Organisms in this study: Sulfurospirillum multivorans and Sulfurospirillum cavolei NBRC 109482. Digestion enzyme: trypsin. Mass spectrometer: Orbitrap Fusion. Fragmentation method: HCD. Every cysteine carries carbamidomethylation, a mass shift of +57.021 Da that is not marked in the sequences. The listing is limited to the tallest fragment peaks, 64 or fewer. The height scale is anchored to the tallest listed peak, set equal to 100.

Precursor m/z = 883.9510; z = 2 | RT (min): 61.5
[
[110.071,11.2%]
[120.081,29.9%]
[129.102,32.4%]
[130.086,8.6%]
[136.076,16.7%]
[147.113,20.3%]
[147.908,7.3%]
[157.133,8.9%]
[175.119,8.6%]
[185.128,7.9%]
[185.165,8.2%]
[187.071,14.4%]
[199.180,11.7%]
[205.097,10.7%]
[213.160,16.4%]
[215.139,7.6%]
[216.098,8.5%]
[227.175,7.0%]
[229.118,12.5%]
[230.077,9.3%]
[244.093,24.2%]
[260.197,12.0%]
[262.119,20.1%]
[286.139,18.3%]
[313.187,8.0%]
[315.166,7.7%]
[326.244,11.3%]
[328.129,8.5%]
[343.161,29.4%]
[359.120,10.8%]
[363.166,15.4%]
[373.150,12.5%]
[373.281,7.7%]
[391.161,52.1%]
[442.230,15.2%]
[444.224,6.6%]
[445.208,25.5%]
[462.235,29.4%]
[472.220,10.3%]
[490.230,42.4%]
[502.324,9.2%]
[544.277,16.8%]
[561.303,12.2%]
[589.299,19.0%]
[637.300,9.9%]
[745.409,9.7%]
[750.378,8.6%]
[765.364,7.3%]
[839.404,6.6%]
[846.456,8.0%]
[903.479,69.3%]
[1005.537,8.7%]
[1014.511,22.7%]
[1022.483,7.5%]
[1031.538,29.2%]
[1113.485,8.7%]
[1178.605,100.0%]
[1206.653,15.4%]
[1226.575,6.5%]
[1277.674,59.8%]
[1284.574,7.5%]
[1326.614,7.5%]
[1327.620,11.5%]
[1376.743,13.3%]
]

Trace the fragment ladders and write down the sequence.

The precursor at m/z 883.9510, charge 2+, has a neutral mass of 1765.887 Da.

y ladder as read from the C-terminus, with water plus a proton (19.018) as the base:
y1 147.113: +128.095 = K
y2 260.197: +113.084 = L/I
y3 373.281: +113.084 = L/I
y4 502.324: +129.043 = E
y6 745.409: +243.085 = a gap, perhaps D + Q, or E + N, or G + W
y7 846.456: +101.047 = T
y8 903.479: +57.023 = G
y9 1031.538: +128.059 = Q
y10 1178.605: +147.067 = F
y11 1277.674: +99.069 = V
y12 1376.743: +99.069 = V
Gap between the last y ion and the whole peptide (MH+): 390.15 = residues not identified by this step

b series, reading in from the N-terminus, initial value a proton (1.007):
b2 205.097: +204.090 = a gap, perhaps F + G
b3 262.119: +57.022 = G
b4 391.161: +129.042 = E
b5 490.230: +99.069 = V
b6 589.299: +99.069 = V

Putting the steps together: (204.090 Da)GEVVFQGT(243.085 Da)ELLK. This is not a full sequence. Mass does not tell L from I, so L stands for either.

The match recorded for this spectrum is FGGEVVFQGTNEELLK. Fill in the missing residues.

The gap of 204.090 is FG, calculated 204.090.
The gap of 243.085 is NE, calculated 243.086.
Peptide mass: 1765.889 Da (calculated).

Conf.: very high, 99%
What each peak is:
- y10, 1178.605
- y8, 903.479
- y11, 1277.674
- b4, 391.161
- b5, 490.230
- y1-H2O, 129.102
- imm F, 120.081
- GGEV internal, 343.161
- a5, 462.235
- y9, 1031.538
- NE internal, 244.093
- y9-NH3, 1014.511
- y1, 147.113
- b3, 262.119
- b6, 589.299
- GEV internal, 286.139
- a4, 363.166
- GE internal, 187.071
- y12, 1376.743
- b4-H2O, 373.150
- EV internal, 229.118
- a6, 561.303
- y2, 260.197
- LL-CO internal, 199.180
- b2, 205.097
- b5-H2O, 472.220
- y6, 745.409
- y4, 502.324
- y1-NH3, 130.086
- TN internal, 216.098
- y7, 846.456
- y3, 373.281
- LL internal, 227.175